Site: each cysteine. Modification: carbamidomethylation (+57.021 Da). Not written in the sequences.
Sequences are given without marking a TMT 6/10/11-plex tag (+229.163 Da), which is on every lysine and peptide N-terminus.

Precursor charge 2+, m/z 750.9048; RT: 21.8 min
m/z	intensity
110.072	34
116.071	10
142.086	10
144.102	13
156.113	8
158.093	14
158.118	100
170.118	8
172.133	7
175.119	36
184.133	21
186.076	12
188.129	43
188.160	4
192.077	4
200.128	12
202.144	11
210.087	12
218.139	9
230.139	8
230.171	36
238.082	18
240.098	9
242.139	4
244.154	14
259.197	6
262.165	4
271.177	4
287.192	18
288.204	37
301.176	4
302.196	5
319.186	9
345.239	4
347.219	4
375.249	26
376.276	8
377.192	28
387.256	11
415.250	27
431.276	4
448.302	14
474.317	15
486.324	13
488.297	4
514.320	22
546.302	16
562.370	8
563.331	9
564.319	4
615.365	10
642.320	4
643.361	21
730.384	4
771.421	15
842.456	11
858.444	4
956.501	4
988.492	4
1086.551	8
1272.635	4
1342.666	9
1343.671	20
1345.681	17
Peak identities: [(175.12, "y1 +R"), (288.20, "y2 +L"), (730.38, "y6"), (858.44, "y7 +Q"), (1086.55, "y9 +VE"), (287.19, "b1 +G"), (415.25, "b2 +Q"), (514.32, "b3 +V"), (643.36, "b4 +E"), (771.42, "b5 +Q"), (842.46, "b6 +A"), (956.50, "b7 +N"), (158.09, "y1-NH3"), (271.18, "y2-NH3"), (642.32, "y5-NH3"), (259.20, "a1"), (387.26, "a2"), (486.32, "a3"), (615.37, "a4"), (230.17, "cleaved tag")]
Candidate: GQVEQANQELR
Match confidence: firm
Also possible: n/a
Mods: only the fixed ones | Formula: C59[13C]4H106N19[15N]O22 | Precursor error: +3.7 ppm | Backbone bonds with an ion: 9 of 10 | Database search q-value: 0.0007 | Taxon: Mus musculus | Measured neutral mass: 1499.795 Da

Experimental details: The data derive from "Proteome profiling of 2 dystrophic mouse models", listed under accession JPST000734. Biological source: Mus musculus. Conditions of this sample: strain: C57BL/6 background; material: tibialis anterior muscle; health: mixed: healthy and Duchenne muscular dystrophy models; time: 80 weeks of age; multiplexed genotypes: wild type, mdx, mdx52 (3 mice each); fraction: IEF fraction 43. Proteolysis: trypsin. For these measurements the instrument was Q Exactive and fragmentation was done by HCD.